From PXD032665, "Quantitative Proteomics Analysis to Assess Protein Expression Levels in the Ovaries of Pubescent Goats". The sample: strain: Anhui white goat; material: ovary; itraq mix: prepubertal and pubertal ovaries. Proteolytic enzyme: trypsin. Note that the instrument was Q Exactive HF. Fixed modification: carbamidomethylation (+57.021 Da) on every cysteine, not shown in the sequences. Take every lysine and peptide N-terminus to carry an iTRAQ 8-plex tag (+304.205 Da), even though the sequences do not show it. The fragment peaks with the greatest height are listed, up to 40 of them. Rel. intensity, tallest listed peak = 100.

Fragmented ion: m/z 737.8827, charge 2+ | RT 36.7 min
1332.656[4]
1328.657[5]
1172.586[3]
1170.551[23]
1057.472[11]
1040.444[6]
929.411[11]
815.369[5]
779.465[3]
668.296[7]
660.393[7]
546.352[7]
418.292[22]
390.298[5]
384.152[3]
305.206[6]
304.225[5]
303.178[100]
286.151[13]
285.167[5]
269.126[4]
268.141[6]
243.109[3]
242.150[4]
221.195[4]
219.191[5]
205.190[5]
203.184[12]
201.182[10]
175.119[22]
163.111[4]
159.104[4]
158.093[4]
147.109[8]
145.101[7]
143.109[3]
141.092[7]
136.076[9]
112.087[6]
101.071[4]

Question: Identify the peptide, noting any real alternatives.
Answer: LQNFSYDQR (99%)

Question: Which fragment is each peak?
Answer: 175.12 = y1 | 303.18 = y2 | 668.30 = y5 | 815.37 = y6 | 929.41 = y7 | 1057.47 = y8 | 418.29 = b1 | 546.35 = b2 | 660.39 = b3 | 1172.59 = b7 | 158.09 = y1-NH3 | 285.17 = y2-H2O | 286.15 = y2-NH3 | 1040.44 = y8-NH3 | 390.30 = a1 | 243.11 = internal QN | 101.07 = imm(Q) | 112.09 = imm(R-NH3) | 136.08 = imm(Y)